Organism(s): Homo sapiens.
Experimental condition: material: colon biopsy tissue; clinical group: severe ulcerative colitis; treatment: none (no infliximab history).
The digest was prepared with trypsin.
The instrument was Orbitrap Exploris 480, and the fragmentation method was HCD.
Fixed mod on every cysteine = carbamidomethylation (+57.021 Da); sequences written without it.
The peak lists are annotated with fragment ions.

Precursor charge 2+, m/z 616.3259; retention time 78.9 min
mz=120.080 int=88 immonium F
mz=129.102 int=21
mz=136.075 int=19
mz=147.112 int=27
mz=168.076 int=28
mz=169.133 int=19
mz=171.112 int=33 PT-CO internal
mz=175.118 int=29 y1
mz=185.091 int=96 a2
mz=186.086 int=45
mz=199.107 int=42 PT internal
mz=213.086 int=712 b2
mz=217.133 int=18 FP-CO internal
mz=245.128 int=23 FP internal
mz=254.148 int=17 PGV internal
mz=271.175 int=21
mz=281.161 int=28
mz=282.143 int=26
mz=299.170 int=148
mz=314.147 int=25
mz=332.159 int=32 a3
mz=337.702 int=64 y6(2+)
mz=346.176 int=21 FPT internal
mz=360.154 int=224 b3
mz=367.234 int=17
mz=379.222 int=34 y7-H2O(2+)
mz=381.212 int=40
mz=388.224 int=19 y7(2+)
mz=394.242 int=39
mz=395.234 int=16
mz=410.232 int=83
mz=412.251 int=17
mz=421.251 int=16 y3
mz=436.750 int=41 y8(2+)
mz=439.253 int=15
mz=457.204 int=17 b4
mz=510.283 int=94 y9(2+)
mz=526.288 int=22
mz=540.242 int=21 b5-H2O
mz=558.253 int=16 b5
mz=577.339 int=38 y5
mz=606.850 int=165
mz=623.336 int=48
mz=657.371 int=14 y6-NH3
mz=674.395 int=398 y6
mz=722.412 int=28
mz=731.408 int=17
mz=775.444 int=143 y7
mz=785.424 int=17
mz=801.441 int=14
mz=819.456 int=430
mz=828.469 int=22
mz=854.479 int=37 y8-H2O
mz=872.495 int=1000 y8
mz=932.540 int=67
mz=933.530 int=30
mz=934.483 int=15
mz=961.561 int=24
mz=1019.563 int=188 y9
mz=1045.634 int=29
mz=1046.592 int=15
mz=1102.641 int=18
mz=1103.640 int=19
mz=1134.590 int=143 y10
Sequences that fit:
- PDFPTPGVVFR | near certain, 99%
Modified residues: none; Molecular formula: C59H86N14O15; Theoretical neutral mass: 1230.6397 Da; Explained intensity: 69%; Bonds covered: 8 of 10; Precursor neutral mass: 1230.637 Da; Peptide ends: one end was not made by the enzyme